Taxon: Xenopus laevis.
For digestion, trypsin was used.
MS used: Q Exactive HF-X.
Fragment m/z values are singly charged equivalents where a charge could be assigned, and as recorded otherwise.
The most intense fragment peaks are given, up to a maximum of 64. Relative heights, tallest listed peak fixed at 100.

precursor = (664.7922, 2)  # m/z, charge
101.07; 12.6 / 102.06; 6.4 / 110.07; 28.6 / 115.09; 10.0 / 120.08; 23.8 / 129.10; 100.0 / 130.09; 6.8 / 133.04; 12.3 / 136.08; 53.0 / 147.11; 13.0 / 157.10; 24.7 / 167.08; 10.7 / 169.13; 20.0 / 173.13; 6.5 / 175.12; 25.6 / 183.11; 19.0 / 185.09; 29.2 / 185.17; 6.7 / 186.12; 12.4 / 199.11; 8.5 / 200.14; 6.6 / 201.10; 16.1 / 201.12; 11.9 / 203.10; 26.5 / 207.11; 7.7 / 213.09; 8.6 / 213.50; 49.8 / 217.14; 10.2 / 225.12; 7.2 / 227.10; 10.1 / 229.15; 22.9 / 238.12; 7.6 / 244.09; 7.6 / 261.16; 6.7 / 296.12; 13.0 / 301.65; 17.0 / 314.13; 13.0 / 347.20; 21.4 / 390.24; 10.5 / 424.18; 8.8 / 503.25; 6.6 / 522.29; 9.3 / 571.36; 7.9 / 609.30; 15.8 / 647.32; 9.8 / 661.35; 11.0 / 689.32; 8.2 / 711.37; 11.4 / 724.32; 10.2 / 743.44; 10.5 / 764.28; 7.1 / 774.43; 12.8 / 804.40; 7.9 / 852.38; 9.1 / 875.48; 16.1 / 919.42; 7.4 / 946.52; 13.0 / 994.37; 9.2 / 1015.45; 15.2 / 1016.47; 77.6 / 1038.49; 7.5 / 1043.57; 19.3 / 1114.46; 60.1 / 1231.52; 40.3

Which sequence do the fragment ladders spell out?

The neutral mass is 1327.570 Da for the 2+ precursor at m/z 664.7922.

y fragments, read from the C-terminus, starting with one water and one proton (19.018):
y1 175.12: +156.10 = R
y3 347.20: +172.08 = a gap (could be A + T, in either order)
y5 609.30: +262.10 = a gap (could be D + F, or M + M, in either order)
y6 724.32: +115.02 = D
y7 852.38: +128.06 = Q
y8 1015.45: +163.07 = Y
y10 1231.52: +216.07 = a gap (could be D + T, or E + S, in either order)
Beyond the last y ion, up to the whole peptide (MH+): 97.06 = P

With a proton (1.007) as the starting point, the b ladder from the N-terminus reads:
b2 185.09: +184.08 = a gap (could be P + S, in either order)
b3 314.13: +129.04 = E

From b 185.09, y 1231.52 and the neutral mass: 87.03 = S

The steps fix PSEYQD(262.10 Da)(172.08 Da)R, where a mass stands for residues that they leave open.

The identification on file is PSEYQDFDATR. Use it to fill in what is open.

- FD: calculated 262.095, observed 262.10
- AT: calculated 172.085, observed 172.08
Its calculated mass is 1327.568 Da, and the precursor gives 1327.570.

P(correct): 99%
What each peak is: 101.07 is immonium Q; 102.06 is immonium E; 120.08 is immonium F; 136.08 is immonium Y; 157.10 is a2+; 167.08 is b2-H2O+; 175.12 is y1+; 185.09 is b2+; 296.12 is b3-H2O+; 314.13 is b3+; 347.20 is y3+; 609.30 is y5+; 724.32 is y6+; 852.38 is y7+; 1015.45 is y8+; 1231.52 is y10+